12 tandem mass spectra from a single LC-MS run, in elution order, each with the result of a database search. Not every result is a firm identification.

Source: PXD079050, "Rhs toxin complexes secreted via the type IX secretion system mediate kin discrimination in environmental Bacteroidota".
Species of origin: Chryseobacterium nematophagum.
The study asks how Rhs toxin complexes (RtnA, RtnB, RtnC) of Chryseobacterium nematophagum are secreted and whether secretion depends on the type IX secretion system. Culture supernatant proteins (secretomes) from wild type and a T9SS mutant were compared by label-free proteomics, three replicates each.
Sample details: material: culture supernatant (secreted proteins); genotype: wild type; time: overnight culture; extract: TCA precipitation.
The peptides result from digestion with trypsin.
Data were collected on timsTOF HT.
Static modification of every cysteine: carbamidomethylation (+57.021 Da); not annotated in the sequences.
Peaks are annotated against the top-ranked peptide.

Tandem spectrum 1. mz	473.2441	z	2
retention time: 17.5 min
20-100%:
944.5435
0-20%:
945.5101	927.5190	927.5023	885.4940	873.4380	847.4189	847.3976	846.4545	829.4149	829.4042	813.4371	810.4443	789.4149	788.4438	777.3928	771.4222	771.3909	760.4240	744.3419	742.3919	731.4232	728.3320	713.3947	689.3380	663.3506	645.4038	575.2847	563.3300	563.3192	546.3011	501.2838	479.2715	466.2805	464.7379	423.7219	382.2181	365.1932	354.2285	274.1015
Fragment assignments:
* 663.35 = y6
* 777.39 = y7 +N
* 575.28 = y5-17
* 713.39 = y7-64
* 810.44 = y8-64
* 464.74 = parent-17^2+
Assignment: APNAAM[+15.9949]VQK
Match confidence: probable
Alternative assignments: none in contention
Precursor error: -1.4 ppm
Explained intensity: 9%
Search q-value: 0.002

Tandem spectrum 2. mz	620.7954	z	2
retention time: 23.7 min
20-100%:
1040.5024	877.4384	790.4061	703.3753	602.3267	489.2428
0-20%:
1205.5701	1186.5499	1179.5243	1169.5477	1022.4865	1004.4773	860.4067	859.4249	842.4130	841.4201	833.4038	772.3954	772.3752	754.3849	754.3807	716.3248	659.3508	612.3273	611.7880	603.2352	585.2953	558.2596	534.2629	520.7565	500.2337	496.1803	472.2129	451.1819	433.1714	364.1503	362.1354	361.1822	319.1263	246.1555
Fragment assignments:
* 790.41 = y7
* 877.44 = y8 +S
* 364.15 = b3 +SEF
* 451.18 = b4 +S
* 716.32 = b6 +HK
* 772.40 = y7-18
* 859.42 = y8-18
* 860.41 = y8-17
* 433.17 = b4-18
* 611.79 = parent-18^2+
Assignment: SEFSHKGTYGK
Match confidence: possible
Alternative assignments: none in contention

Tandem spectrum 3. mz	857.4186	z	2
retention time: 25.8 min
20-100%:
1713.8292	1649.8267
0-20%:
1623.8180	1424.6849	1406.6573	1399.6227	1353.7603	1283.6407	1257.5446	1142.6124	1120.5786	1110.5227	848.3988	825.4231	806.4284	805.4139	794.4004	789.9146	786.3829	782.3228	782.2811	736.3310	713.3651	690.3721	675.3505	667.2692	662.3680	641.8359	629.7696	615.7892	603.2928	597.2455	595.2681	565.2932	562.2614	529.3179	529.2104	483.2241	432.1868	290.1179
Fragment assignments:
* 805.41 = y8
* 641.84 = y12^2+
* 1424.68 = y14 +AA
* 786.38 = y15^2+ +M[+15.9949]
* 290.12 = b3 +AAM[+15.9949]
* 432.19 = b5 +AA
* 1257.54 = b12
* 1399.62 = b14 +AA
* 1406.66 = b15-64
* 848.40 = parent-18^2+
Assignment: AAM[+15.9949]AAYDAKNYAAAAPK
Match confidence: probable
Alternative assignments: none in contention
Precursor error: +2.0 ppm
Explained intensity: 8%
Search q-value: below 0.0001

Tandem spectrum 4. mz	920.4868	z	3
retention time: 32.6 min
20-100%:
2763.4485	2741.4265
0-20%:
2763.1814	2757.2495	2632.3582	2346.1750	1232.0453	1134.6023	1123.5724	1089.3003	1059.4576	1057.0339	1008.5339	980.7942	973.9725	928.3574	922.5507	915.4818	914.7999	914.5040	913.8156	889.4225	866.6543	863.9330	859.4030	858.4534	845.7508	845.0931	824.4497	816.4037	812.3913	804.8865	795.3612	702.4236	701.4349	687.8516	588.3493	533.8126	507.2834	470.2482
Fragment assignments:
* 588.35 = y6
* 701.43 = y7 +I
* 858.45 = y16^2+
* 1008.53 = y19^2+ +DGK
* 2346.18 = y22 +TDN
* 859.40 = b8
* 812.39 = b15^2+
* 1057.03 = y20-17^2+
* 914.80 = parent-17^3+
Assignment: KVSVTDNDGKVTEYSANHIIIATGAR
Match confidence: probable
Alternative assignments: none in contention
Precursor error: +4.9 ppm
Explained intensity: 15%
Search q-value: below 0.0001

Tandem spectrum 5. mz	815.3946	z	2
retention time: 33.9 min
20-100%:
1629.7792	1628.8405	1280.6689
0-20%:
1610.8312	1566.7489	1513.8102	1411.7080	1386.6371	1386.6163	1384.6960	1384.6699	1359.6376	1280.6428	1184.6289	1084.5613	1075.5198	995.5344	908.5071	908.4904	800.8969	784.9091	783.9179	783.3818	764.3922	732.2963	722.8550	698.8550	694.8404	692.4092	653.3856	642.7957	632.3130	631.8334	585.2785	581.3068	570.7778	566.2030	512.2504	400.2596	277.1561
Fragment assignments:
* 908.51 = y7
* 995.53 = y8 +S
* 1280.67 = y11 +PTS
* 1411.71 = y12 +M
* 1386.62 = b12
* 631.83 = y11-18^2+
* 1629.78 = parent
Assignment: SMMPTSSPTRYFPK
Match confidence: probable
Alternative assignments: none in contention
Precursor error: +3.4 ppm
Explained intensity: 59%
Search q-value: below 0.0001

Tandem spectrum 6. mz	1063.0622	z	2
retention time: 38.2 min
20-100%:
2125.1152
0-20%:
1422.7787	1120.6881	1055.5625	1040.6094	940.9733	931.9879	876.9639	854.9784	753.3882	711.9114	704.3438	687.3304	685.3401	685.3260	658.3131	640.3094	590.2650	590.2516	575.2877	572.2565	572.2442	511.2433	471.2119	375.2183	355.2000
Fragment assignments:
* 375.22 = y3 +EVK
* 1422.78 = y13
* 590.27 = b6
* 572.24 = b6-18
* 685.34 = b7-18
* 2125.12 = parent
Assignment: TGQMATIPIGDQGRNPIEVK
Match confidence: possible
Alternative assignments: none in contention

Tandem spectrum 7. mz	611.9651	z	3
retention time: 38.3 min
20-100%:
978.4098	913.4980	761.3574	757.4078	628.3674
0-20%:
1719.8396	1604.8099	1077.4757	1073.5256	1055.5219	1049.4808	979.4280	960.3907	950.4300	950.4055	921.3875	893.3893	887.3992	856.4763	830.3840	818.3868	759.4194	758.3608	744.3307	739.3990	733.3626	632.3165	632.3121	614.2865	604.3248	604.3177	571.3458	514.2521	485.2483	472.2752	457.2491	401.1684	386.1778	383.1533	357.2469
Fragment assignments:
* 357.25 = y3 +LPK
* 472.28 = y4 +D
* 571.35 = y5 +V
* 628.37 = y6 +G
* 757.41 = y7 +E
* 856.48 = y8 +V
* 913.50 = y9 +G
* 457.25 = y9^2+
* 1073.53 = y10 +C
* 1604.81 = y14
* 1719.84 = y15 +D
* 386.18 = b3 +NDR
* 485.25 = b4 +V
* 632.32 = b5 +F
* 761.36 = b6 +E
* 921.39 = b7 +C
* 978.41 = b8 +G
* 1077.48 = b9 +V
* 739.40 = y7-18
* 1055.52 = y10-18
* 744.33 = b6-17
* 960.39 = b8-18
* 604.32 = a5
* 733.36 = a6
* 893.39 = a7
* 1049.48 = a9
* 401.17 = int EGVD
Assignment: NDRVFECGVEGVDLPK
Match confidence: confident
Alternative assignments: none in contention
Precursor error: +0.4 ppm
Explained intensity: 90%
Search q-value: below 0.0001

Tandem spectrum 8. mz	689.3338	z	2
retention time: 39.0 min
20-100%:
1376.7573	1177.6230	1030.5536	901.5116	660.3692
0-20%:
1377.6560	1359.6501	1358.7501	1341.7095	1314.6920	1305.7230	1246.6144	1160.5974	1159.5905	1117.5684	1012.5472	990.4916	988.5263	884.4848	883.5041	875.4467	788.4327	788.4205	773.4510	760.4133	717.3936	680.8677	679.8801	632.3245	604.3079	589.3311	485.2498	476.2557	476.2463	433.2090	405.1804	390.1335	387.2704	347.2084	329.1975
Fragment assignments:
* 485.25 = y3 +YFR
* 632.32 = y4 +F
* 760.41 = y5 +K
* 875.45 = y6 +D
* 988.53 = y7 +I
* 1117.57 = y8 +E
* 1246.61 = y9 +E
* 390.13 = b3 +MEE
* 1377.66 = parent
Assignment: MEEIDKFYFR
Match confidence: probable
Alternative assignments: none in contention
Precursor error: +6.9 ppm
Explained intensity: 13%
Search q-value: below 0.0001
Likely also present: AKFEQLASDLVR (2+, m/z 688.89): b3 347.21, y3 387.27, y5 589.33, b5 604.31, y6 660.37, b6 717.39, y7 773.45, b7 788.43, y8 901.51, b9 990.49, y9 1030.55, y10 1177.62, y11 1305.72

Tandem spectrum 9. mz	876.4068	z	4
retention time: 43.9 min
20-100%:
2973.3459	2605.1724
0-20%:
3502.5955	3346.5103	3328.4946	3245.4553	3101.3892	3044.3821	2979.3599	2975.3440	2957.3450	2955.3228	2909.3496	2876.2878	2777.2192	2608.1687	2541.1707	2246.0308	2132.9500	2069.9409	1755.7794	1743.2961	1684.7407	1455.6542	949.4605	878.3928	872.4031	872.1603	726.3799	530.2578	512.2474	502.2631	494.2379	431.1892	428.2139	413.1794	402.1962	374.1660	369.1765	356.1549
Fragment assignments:
* 949.46 = y8
* 1684.74 = y14
* 1755.78 = y15 +A
* 878.39 = y15^2+
* 2132.95 = y18 +DYV
* 2246.03 = y19 +I
* 2605.17 = y22 +PFD
* 2777.22 = y24 +GD
* 2876.29 = y25 +V
* 2973.35 = y26 +P
* 3044.38 = y27 +A
* 3101.39 = y28 +G
* 3245.46 = y30 +GS
* 3346.51 = y31 +T
* 402.20 = b5
* 530.26 = b7 +GA
* 726.38 = b9 +PV
* 3328.49 = b32
* 2541.17 = y22-64
* 2909.35 = y26-64
* 2955.32 = y26-18
* 512.25 = b7-18
* 502.26 = a7
* 3502.60 = parent
* 369.18 = int PVGD
Assignment: GVTGSGAPVGDPFDIDYVAHEM[+15.9949]GHQFGANHTFR
Match confidence: probable
Alternative assignments: none in contention
Precursor error: +5.3 ppm
Explained intensity: 90%
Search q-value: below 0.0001

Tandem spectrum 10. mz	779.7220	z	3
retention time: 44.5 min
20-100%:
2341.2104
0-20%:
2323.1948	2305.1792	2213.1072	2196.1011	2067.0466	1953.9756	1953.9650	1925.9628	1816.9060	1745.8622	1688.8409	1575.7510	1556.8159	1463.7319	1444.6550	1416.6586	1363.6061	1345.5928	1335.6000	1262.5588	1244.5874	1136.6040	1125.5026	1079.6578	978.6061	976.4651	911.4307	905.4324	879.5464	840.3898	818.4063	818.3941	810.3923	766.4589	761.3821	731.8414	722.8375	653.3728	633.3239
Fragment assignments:
* 633.32 = y5
* 761.38 = y7 +GA
* 818.41 = y8 +G
* 905.43 = y9 +S
* 976.47 = y10 +A
* 1244.59 = b11-18
Assignment: LSNQNLQDFTTVASGGATLDER
Match confidence: possible
Alternative assignments: none in contention

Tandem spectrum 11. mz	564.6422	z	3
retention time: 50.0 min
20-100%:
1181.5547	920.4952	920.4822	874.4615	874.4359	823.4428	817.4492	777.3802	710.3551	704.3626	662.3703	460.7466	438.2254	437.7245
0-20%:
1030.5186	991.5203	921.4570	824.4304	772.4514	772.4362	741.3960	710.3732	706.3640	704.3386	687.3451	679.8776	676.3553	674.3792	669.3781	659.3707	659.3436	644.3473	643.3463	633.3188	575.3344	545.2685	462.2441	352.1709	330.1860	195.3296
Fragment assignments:
* 710.36 = y6
* 823.44 = y7 +L
* 920.50 = y8 +P
* 460.75 = y8^2+
* 991.52 = y9 +A
* 772.44 = b7
* 545.27 = y5-18
* 643.35 = int PLFADV
Assignment: IKVLSCAPLFADVMK
Match confidence: probable
Alternative assignments: none in contention
Precursor error: -6.1 ppm
Explained intensity: 32%
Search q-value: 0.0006
Likely also present: KAFEDLLPDSITWR (3+, m/z 564.30): y3 462.24, b6 704.36, b7 817.45, y7 874.44

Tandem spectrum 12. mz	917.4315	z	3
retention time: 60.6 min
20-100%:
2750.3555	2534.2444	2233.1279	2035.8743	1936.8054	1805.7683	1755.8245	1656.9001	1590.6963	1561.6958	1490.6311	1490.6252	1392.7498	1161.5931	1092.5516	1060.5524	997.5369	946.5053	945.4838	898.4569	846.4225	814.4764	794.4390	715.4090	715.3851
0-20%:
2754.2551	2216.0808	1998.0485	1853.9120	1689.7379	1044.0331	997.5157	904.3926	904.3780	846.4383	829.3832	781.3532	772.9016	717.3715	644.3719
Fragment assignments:
* 644.37 = y6
* 715.41 = y7 +A
* 814.48 = y8 +V
* 1060.55 = y10 +DM
* 1161.59 = y11 +T
* 1490.63 = b13
* 1805.77 = b16 +VTD
* 1936.81 = b17 +M
* 2035.87 = b18 +V
Assignment: YGEWLGCHMIGEGVTDMVAEAVVAR
Match confidence: probable
Alternative assignments: none in contention
Precursor error: +2.3 ppm
Explained intensity: 36%
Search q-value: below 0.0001